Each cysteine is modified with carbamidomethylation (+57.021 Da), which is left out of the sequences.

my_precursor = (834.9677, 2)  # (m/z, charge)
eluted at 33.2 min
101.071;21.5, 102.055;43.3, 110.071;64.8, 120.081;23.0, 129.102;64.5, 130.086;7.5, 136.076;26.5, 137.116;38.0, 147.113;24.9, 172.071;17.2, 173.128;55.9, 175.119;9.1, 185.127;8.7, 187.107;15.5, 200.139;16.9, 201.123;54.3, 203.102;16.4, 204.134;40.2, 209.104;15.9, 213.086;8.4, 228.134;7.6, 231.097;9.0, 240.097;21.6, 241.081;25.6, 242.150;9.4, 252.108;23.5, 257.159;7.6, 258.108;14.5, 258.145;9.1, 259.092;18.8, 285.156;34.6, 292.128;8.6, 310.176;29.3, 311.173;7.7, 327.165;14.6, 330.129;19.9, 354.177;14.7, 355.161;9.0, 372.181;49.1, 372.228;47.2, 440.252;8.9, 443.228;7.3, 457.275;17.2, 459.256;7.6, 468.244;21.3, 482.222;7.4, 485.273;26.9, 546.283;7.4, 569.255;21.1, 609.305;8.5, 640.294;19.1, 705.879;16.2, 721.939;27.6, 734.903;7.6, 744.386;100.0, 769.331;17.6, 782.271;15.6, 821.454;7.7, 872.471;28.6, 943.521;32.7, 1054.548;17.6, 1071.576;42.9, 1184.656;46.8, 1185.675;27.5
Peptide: no confident match
Measured neutral mass: 1667.921 Da

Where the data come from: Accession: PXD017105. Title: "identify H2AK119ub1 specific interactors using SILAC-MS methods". The biological source of the sample is Homo sapiens. Sample details: strain: HEK293T; material: nuclear extract pull-down; extract: mononucleosome pull-down, in-gel digest; bait: H2AK119ub1 mononucleosome and unmodified H2A mononucleosome mixed. The sample was digested using trypsin. Mass spectrometer: Q Exactive. Fragmentation method: HCD.